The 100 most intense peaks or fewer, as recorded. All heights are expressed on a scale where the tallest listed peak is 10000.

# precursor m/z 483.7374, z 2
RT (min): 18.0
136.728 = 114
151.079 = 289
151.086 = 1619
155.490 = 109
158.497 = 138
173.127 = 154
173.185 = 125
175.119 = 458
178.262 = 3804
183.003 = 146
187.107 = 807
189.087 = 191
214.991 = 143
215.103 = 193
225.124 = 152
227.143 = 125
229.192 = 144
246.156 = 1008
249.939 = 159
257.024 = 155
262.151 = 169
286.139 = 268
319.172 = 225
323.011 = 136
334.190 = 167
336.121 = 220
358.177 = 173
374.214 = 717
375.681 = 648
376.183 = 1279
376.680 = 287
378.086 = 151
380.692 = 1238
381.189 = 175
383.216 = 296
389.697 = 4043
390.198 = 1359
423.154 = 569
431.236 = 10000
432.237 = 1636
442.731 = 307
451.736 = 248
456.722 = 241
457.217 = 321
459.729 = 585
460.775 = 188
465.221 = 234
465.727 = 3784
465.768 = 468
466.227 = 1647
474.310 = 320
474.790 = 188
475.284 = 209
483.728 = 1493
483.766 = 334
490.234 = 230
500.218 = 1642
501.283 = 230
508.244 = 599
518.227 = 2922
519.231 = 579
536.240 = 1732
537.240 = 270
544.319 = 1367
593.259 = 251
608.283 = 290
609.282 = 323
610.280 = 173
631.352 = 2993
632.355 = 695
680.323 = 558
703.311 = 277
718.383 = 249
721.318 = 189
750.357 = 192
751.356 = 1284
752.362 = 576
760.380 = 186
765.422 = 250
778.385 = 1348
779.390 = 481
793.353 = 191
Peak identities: 175.119 -> y1 | 189.087 -> b2 | 246.156 -> y2 | 336.121 -> b3 | 374.214 -> y3 | 380.692 -> y7-H2O++ | 389.697 -> y7++ | 390.198 -> y7++ 13C | 423.154 -> b4 | 431.236 -> y4 | 432.237 -> y4 13C | 451.736 -> parent-CH4SO++ | 508.244 -> a5 | 518.227 -> b5-H2O | 519.231 -> b5-H2O 13C | 536.240 -> b5 | 537.240 -> b5 13C | 544.319 -> y5 | 593.259 -> b6 | 631.352 -> y6 | 632.355 -> y6 13C | 703.311 -> b7-H2O | 721.318 -> b7 | 760.380 -> y7-H2O | 778.385 -> y7 | 779.390 -> y7 13C
Proposed peptide: STM(+15.99)SIGQAR
Confidence: firm
Lower-ranked matches: none in contention
Mods: oxidation on M3
Elemental formula: C37H67N13O15S
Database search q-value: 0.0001
Source protein: Guanine nucleotide-binding protein G(I)/G(S)/G(O) subunit gamma-3 (GNG3, P63215)
Protein positions: 9-17
Taxon: Homo sapiens

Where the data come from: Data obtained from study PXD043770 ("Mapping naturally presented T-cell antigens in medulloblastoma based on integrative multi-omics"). The sample derives from Homo sapiens. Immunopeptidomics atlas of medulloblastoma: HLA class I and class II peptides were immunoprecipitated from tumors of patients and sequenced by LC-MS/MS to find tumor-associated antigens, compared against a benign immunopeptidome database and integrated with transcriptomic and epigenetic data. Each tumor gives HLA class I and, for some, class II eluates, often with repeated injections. Experimental condition: material: brain tumor tissue; clinical group: medulloblastoma; extract: HLA class I immunoprecipitation (W6/32). Undigested sample; no protease applied. Fragment spectra were generated by CID and measured on Orbitrap Fusion Lumos.